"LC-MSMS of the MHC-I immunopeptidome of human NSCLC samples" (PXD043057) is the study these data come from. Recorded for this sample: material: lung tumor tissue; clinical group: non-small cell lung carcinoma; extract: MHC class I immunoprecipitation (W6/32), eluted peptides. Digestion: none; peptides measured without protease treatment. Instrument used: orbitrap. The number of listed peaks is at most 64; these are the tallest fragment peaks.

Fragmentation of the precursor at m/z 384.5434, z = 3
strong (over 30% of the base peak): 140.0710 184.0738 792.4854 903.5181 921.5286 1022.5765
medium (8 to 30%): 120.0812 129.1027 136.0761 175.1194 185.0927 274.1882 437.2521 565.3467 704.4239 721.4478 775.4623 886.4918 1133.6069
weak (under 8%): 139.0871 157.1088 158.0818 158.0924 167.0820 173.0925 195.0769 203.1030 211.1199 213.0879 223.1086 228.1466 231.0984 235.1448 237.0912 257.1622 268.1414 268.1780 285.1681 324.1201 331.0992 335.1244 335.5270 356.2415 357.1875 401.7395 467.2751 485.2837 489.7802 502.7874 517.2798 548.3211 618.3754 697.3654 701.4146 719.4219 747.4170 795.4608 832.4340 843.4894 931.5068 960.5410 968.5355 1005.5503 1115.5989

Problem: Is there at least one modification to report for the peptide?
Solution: No, none.

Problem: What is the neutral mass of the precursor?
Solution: First m/z − 1.00728, then × 3: 1150.608 Da.

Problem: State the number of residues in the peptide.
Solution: Its length is 9 residues.

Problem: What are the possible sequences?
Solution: ETEARKYVR
Match confidence: 0.99
Alternatives: -

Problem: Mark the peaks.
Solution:
136.0761: immonium Y
157.1088: y1-H2O
158.0924: y1-NH3
175.1194: y1
203.1030: a2
213.0879: b2-H2O
228.1466: internal AR
231.0984: b2
257.1622: y2-NH3
274.1882: y2
356.2415: internal ARK
357.1875: internal EAR
437.2521: y3
485.2837: internal EARK
502.7874: y8-H2O++
548.3211: y4-NH3
565.3467: y4
697.3654: b6-H2O
704.4239: y5-NH3
721.4478: y5
775.4623: y6-NH3
792.4854: y6
903.5181: y7-H2O
921.5286: y7
1005.5503: y8-NH3
1022.5765: y8

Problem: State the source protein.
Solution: 18S rRNA (guanine-N(7))-methyltransferase (BUD23, O43709), residues 20 to 28.

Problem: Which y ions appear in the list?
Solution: y1, y2, y3, y4, y5, y6, y7 and y8.